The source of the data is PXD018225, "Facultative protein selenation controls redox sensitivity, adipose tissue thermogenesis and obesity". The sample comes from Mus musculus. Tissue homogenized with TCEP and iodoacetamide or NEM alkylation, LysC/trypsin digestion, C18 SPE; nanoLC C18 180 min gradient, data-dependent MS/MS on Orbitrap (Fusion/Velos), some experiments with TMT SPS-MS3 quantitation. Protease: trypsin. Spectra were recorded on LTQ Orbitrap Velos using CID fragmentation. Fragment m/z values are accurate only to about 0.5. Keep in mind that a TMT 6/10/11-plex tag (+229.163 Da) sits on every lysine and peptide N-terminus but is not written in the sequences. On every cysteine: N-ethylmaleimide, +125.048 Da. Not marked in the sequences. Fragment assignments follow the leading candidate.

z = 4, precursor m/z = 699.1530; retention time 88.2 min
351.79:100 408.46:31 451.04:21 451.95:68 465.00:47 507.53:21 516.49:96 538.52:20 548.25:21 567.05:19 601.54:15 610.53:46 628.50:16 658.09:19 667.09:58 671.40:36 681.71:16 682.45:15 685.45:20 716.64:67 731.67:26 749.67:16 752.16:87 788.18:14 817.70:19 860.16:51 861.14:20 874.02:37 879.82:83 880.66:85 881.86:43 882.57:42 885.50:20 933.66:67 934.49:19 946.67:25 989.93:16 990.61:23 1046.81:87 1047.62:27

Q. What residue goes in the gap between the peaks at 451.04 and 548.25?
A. The separation is 97.21, consistent with proline (P) at residue mass 97.05.

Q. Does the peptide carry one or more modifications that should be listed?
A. Modifications to report: none.

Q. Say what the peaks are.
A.
b2^2 351.79
b3^2 408.46
y3 451.04
y7^2 451.95
b4^2 465.00
y8^2 516.49
b5^2 538.52
y4 548.25
b6^2 567.05
b7^2 610.53
b8^2 667.09
y11^2 681.71
b2-NH3 685.45
b9^2 716.64
y12^2 731.67
b16^3 749.67
b10^2 752.16
y13^2 788.18
b11^2 817.70
y15^2 860.16
b19^3 874.02
y7-NH3 885.50
y16^2 933.66
b13^2 946.67
y17^2 989.93
y18^2 1046.81

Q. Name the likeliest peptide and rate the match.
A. KDLLFGSIVAMEEPTRPIYR (0.99)

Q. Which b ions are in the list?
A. b2, b3, b4, b5, b6, b7, b8, b9, b10, b11, b13, b16 and b19.

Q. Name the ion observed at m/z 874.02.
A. m/z 874.02 is assigned as b19^3, that is, the first 19 residues (KDLLFGSIVAMEEPTRPIY), charge 3+.

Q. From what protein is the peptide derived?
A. Chondroitin sulfate proteoglycan 4 (Cspg4, Q8VHY0), residues 1066 to 1085.

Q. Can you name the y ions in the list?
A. y3, y4, y7, y8, y11, y12, y13, y15, y16, y17 and y18.